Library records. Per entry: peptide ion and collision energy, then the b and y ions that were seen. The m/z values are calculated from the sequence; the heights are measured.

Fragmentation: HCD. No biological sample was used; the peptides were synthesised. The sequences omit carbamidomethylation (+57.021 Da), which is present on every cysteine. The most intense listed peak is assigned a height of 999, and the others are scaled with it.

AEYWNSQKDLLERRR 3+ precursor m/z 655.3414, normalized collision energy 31
175.119|359 [y1]
201.087|569 [b2]
244.164|101 [y3^2]
331.220|14 [y2]
364.150|239 [b3]
365.228|7 [y5^2]
421.770|389 [y6^2]
479.283|43 [y7^2]
487.321|45 [y3]
543.331|88 [y8^2]
550.230|52 [b4]
607.360|124 [y9^2]
650.876|485 [y10^2]
664.273|18 [b5]
707.897|999 [y11^2]
800.937|801 [y12^2]
842.532|42 [y6]
882.469|550 [y13^2]
895.453|57 [b14^2]
946.990|26 [y14^2]
1122.485|37 [b9]

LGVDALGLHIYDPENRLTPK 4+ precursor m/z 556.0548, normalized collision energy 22
147.113|24 [y1]
171.113|264 [b2]
244.166|37 [y2]
270.181|95 [b3]
364.724|75 [y6^2]
385.208|35 [b4]
456.245|34 [b5]
477.772|637 [y8^2]
494.928|44 [y12^3]
551.630|80 [y14^3]
589.325|81 [y15^3]
613.004|130 [y16^3]
616.817|32 [y10^2]
634.338|232 [b12^2]
651.346|747 [y17^3]
673.359|45 [y11^2]
684.369|603 [y18^3]
703.376|999 [y19^3]
741.889|57 [y12^2]
747.385|39 [b14^2]

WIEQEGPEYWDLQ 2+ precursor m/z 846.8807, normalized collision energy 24
147.076|579 [y1]
260.160|220 [y2]
300.171|177 [b2]
375.187|78 [y3]
429.213|205 [b3]
557.272|144 [b4]
561.267|157 [y4]
686.314|446 [b5]
743.336|211 [b6]
969.431|351 [b8]
1007.447|111 [y8]
1132.495|658 [b9]
1318.574|280 [b10]
1433.601|999 [b11]
1546.685|310 [b12]

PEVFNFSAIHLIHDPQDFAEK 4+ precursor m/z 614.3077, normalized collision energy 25
147.113|158 [y1]
227.103|795 [b2]
326.171|355 [b3]
417.703|979 [y7^2]
473.239|67 [b4]
475.217|206 [y8^2]
483.909|359 [y12^3]
494.261|215 [y4]
502.602|148 [b13^3]
521.604|125 [y13^3]
540.944|999 [b14^3]
543.746|65 [y9^2]
545.283|100 [y14^3]
571.785|235 [b10^2]
573.295|37 [b15^3]
574.293|155 [y15^3]
587.282|365 [b5]
600.288|136 [y10^2]
609.288|176 [y5]
615.981|104 [b16^3]
623.316|105 [y16^3]
628.327|148 [b11^2]
654.323|339 [b17^3]
656.830|276 [y11^2]
661.330|200 [y17^3]
684.869|82 [b12^2]
703.346|46 [b18^3]
710.353|566 [y18^3]
725.360|775 [y12^2]
727.025|80 [b19^3]
734.351|167 [b6]
743.376|786 [y19^3]
753.399|165 [b13^2]
770.039|97 [b20^3]
781.902|315 [y13^2]
786.390|212 [y20^3]
810.912|512 [b14^2]
817.420|487 [y14^2]
834.399|634 [y7]
860.936|549 [y15^2]
892.420|109 [b8]
934.471|149 [y16^2]
949.426|100 [y8]
991.492|243 [y17^2]
1005.504|53 [b9]
1065.026|102 [y18^2]
1086.485|63 [y9]
1199.569|42 [y10]
1312.653|34 [y11]

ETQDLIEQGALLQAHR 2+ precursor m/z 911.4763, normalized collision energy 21
175.119|239 [y1]
312.178|225 [y2]
383.215|365 [y3]
474.183|124 [b4]
511.274|440 [y4]
587.267|366 [b5]
618.346|95 [y11^2]
624.358|346 [y5]
674.888|251 [y12^2]
700.351|344 [b6]
732.402|120 [y13^2]
737.442|278 [y6]
796.431|325 [y14^2]
808.479|158 [y7]
829.394|177 [b7]
846.955|159 [y15^2]
865.500|649 [y8]
957.452|185 [b8]
993.559|493 [y9]
1014.474|92 [b9]
1085.511|117 [b10]
1122.601|999 [y10]
1198.595|180 [b11]
1235.686|422 [y11]
1311.679|190 [b12]
1348.770|125 [y12]
1439.738|120 [b13]
1463.797|72 [y13]
1510.775|97 [b14]
1647.834|226 [b15]

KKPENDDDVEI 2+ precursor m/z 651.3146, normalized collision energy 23
132.102|62 [y1]
257.197|72 [b2]
261.145|99 [y2]
360.213|25 [y3]
471.712|57 [b8^2]
475.240|5 [y4]
483.293|13 [b4]
521.246|154 [b9^2]
585.767|999 [b10^2]
590.267|5 [y5]
597.336|11 [b5]
712.362|18 [b6]
819.337|6 [y7]
827.389|20 [b7]
942.416|65 [b8]
1041.485|241 [b9]
1045.432|65 [y9]
1170.527|87 [b10]
1173.527|7 [y10]

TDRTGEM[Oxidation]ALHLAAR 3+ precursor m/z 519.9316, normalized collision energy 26
175.119|136 [y1]
217.082|20 [b2]
246.156|39 [y2]
284.172|645 [y5^2]
317.193|296 [y3]
330.651|17 [b6^2]
340.714|132 [y6^2]
373.183|25 [b3]
376.232|47 [y7^2]
404.169|279 [b7^2]
430.277|710 [y4]
439.687|330 [b8^2]
449.750|176 [y8^2]
496.229|48 [b9^2]
514.271|600 [y9^2]
542.782|28 [y10^2]
564.759|386 [b10^2]
567.336|999 [y5]
593.306|61 [y11^2]
621.301|146 [b11^2]
656.819|67 [b12^2]
660.295|145 [b6]
680.420|126 [y6]
692.338|75 [b13^2]
751.457|52 [y7]
807.330|39 [b7]
878.367|239 [b8]
991.451|230 [b9]